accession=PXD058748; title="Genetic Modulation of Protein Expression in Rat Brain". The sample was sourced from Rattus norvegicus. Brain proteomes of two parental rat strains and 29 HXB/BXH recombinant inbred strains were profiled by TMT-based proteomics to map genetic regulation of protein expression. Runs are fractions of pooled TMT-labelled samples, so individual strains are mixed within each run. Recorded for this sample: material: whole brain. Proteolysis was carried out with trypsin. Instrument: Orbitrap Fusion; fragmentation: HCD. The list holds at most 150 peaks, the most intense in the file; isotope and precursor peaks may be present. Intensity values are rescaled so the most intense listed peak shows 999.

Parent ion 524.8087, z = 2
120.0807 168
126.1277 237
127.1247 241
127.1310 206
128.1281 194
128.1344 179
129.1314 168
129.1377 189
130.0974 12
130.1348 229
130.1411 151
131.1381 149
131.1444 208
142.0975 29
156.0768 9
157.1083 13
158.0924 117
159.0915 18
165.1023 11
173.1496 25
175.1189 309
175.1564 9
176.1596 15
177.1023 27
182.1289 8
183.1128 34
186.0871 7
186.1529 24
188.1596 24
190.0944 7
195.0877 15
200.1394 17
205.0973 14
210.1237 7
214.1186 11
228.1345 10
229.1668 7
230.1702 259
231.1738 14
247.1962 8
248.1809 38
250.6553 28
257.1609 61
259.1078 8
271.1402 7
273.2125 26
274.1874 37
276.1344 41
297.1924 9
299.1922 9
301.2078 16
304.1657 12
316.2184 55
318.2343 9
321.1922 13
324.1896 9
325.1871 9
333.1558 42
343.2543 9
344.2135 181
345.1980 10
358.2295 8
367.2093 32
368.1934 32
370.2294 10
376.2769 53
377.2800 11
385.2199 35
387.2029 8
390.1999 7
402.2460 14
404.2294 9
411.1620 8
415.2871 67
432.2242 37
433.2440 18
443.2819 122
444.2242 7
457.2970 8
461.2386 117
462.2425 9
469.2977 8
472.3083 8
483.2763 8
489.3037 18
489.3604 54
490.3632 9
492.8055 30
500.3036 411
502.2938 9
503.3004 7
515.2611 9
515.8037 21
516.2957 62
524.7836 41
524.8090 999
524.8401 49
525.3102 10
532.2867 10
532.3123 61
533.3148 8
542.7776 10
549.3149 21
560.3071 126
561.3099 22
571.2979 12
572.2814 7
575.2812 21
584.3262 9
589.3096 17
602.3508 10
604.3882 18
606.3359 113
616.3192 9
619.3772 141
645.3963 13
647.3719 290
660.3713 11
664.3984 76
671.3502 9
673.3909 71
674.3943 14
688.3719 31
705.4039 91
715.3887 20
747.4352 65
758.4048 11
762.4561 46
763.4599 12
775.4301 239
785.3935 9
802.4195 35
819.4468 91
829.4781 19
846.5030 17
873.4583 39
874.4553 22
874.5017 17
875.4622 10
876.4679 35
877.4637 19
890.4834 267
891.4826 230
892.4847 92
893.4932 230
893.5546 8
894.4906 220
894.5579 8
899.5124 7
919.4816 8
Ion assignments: 120.0807 imm F | 126.1277 tag reporter | 127.1247 tag reporter | 127.1310 tag reporter | 128.1281 tag reporter | 128.1344 tag reporter | 129.1314 tag reporter | 129.1377 tag reporter | 130.1348 tag reporter | 130.1411 tag reporter | 131.1381 tag reporter | 131.1444 tag reporter | 157.1083 y1-H2O | 158.0924 y1-NH3 | 175.1189 y1 | 177.1023 internal GF-CO | 200.1394 internal QV-CO | 205.0973 internal GF | 228.1345 internal QV | 230.1702 whole tag | 231.1738 whole tag isotope | 257.1609 y2-NH3 | 274.1874 y2 | 276.1344 internal FQ | 304.1657 internal VGF | 316.2184 a1 | 333.1558 internal GFQ | 344.2135 b1 | 385.2199 y3-NH3 | 402.2460 y3 | 415.2871 a2 | 432.2242 internal VGFQ | 443.2819 b2 | 472.3083 a3 | 483.2763 b3-NH3 | 500.3036 b3 | 515.8037 precursor-H2O++ | 516.2957 precursor-NH3++ | 524.8090 precursor++ | 525.3102 precursor++ isotope | 532.2867 y4-NH3 | 549.3149 y4 | 589.3096 y5-NH3 | 606.3359 y5 | 619.3772 a4 | 647.3719 b4 | 688.3719 y6-NH3 | 705.4039 y6 | 747.4352 a5 | 758.4048 b5-NH3 | 775.4301 b5 | 846.5030 a6 | 874.5017 b6
Rank 1: [TMT6plex]-NVGFQVR (99%)
Modifications: a TMT 6/10/11-plex tag on the N-terminus
Elemental formula: C44[13C]4H78N13[15N]O12
Calculated mass: 1047.6028 Da
Precursor error: +0.0 ppm
Explained intensity: 68%
Bond coverage: 6 of 6
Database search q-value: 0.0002
Protein match: ATP-dependent RNA helicase DHX30 (Dhx30, Q5BJS0)
Species: Rattus norvegicus
Measured neutral mass: 1047.603 Da
Residues the ladder does not order: none
Another precursor seems to contribute: [TMT6plex]-AC[Carbamidomethyl]VIHGTDLK[TMT6plex]/3 at m/z 524.64, with 376.2769 y1 | 461.2386 b2 | 489.3604 y2 | 560.3071 b3 | 604.3882 y3 | 673.3909 b4 | 762.4561 y5 | 899.5124 y6